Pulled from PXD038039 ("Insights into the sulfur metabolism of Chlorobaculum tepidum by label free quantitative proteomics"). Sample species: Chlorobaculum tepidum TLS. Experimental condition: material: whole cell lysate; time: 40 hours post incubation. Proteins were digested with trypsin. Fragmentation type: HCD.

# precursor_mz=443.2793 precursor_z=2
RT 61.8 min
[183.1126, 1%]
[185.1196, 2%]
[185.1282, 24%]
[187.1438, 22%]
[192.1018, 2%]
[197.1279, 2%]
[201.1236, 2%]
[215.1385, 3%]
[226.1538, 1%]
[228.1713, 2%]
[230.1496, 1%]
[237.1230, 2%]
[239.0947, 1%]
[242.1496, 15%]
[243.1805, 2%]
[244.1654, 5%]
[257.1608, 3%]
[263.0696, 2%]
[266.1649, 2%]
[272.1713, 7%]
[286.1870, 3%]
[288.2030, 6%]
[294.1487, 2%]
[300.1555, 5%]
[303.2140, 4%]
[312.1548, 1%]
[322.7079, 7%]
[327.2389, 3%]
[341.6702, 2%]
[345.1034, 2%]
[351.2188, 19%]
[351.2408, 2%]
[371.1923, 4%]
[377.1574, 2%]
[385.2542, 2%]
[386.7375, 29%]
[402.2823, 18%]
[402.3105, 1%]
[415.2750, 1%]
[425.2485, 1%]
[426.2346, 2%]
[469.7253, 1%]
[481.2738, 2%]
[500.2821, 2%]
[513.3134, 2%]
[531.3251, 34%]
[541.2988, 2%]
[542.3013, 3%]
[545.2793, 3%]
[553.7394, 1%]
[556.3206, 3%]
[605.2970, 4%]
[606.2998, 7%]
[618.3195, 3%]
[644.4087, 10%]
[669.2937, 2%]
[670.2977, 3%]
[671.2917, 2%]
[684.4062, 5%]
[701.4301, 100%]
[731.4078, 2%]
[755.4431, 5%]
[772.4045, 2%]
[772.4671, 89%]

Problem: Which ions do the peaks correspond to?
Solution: 701.43 y6, 772.47 y7, 531.33 y4, 386.74 y7++, 185.13 b2, 351.22 y6++, 402.28 y3, 242.15 b3, 644.41 y5, 322.71 y5++, 755.44 y7-NH3, 684.41 y6-NH3, 300.16 int GLE, 303.21 y2, 371.19 int AGLE, 257.16 y4-H2O++, 286.19 y2-NH3, 513.31 y4-H2O, 228.17 int VK, 385.25 y3-NH3, 266.16 y4++

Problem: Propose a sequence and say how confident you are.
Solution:
- IAGLEVKR (high)

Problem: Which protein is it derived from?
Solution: Chaperone protein DnaK (dnaK, Q8KEP3), residues 157 to 164.

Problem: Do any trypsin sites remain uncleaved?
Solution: Missed cleavages: 1; C-terminal to K7.